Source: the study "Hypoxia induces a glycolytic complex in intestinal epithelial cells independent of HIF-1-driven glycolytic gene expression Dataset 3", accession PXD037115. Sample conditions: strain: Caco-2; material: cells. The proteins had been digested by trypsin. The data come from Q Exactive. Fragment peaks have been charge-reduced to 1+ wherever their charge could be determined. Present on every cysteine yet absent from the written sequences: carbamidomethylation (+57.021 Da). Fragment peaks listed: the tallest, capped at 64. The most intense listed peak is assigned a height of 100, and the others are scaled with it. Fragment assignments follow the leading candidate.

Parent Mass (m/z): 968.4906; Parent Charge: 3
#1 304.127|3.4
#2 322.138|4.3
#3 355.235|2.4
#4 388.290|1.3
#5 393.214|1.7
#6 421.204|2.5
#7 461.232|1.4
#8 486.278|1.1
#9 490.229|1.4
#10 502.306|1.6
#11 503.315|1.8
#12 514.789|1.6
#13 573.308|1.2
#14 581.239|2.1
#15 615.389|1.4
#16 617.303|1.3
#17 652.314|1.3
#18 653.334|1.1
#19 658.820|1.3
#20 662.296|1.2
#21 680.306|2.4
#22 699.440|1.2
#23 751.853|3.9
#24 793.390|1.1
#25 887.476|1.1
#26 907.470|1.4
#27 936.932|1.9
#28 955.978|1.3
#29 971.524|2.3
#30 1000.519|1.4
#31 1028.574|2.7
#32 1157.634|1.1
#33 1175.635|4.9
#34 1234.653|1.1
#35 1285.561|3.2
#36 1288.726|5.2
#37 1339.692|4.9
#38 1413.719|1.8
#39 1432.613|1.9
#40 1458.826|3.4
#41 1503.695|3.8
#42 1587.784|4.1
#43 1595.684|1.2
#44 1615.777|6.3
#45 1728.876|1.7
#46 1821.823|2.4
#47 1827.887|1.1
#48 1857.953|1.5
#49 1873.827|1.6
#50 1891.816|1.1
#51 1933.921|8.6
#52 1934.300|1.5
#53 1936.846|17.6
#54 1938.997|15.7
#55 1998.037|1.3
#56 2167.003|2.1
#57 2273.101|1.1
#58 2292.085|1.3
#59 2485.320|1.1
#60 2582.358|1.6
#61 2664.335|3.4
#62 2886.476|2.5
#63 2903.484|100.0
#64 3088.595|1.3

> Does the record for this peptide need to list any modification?
No modification to report.

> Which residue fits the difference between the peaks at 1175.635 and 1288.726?
For a gap of 113.091, the match is leucine or isoleucine (L/I), with residue mass 113.084.

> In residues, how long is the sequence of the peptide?
A total of 27 residues.

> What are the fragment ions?
304.127 b3-H2O, 322.138 b3, 388.290 y3, 393.214 a4, 421.204 b4, 486.278 y9 2+, 503.315 y4, 514.789 y10 2+, 581.239 b5, 652.314 a6, 658.820 b12 2+, 662.296 b6-H2O, 680.306 b6, 699.440 y6, 751.853 b14 2+, 793.390 b7, 887.476 y17 2+, 1028.574 y10, 1157.634 y11-H2O, 1175.635 y11, 1288.726 y12, 1458.826 y14, 1587.784 a15, 1615.777 b15, 1728.876 b16, 1998.037 y19, 2582.358 y24, 2903.484 precursor

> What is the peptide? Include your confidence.
* SSFVCVLLSHGEEGIIFGTNGPVDLKK [90%]

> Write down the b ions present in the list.
b3, b4, b5, b6, b7, b12, b14, b15 and b16.

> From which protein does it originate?
Caspase-3 (CASP3, P42574), residues 112 to 138.

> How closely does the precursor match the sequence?
m/z calculated: 968.5039. Resulting error: -13.7 ppm.

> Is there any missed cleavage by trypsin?
The count is 1, after K26.